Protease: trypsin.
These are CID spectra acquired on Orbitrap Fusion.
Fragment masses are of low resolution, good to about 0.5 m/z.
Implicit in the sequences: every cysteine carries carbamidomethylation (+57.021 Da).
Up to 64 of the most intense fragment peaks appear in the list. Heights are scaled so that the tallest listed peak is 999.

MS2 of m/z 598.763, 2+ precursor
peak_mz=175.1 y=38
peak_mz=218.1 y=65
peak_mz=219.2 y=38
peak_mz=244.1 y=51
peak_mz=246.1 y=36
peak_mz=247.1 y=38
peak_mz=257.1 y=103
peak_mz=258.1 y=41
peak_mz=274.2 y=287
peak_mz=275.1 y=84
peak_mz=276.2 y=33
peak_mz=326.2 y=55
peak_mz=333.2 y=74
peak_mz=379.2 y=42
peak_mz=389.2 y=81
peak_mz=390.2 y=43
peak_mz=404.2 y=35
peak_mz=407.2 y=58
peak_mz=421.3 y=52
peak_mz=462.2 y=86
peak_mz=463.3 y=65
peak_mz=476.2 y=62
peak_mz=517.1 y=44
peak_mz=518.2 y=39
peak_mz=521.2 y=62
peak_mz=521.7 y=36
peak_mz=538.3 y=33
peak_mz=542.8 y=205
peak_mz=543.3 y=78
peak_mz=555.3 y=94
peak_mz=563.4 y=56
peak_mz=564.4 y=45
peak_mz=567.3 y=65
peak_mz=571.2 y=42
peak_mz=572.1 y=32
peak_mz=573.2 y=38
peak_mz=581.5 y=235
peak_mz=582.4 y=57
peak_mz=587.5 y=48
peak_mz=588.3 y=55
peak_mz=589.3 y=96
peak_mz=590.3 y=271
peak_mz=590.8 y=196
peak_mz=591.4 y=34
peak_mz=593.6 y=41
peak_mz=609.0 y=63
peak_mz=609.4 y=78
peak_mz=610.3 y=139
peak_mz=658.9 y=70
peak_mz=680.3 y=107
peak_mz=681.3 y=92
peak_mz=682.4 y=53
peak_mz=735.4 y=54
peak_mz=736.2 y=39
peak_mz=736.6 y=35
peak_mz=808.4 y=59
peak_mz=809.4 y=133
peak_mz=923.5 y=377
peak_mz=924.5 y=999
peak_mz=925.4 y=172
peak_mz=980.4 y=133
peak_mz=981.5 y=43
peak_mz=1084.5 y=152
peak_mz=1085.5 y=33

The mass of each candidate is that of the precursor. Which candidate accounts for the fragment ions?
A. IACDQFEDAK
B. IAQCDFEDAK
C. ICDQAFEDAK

C, i.e. ICDQAFEDAK.

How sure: 0.99
Annotation: 218.1 y2; 333.2 y3; 462.2 y4; 609.4 y5; 680.3 y6; 808.4 y7; 923.5 y8; 274.2 b2; 389.2 b3; 588.3 b5; 735.4 b6; 257.1 b2-NH3; 571.2 b5-NH3; 246.1 a2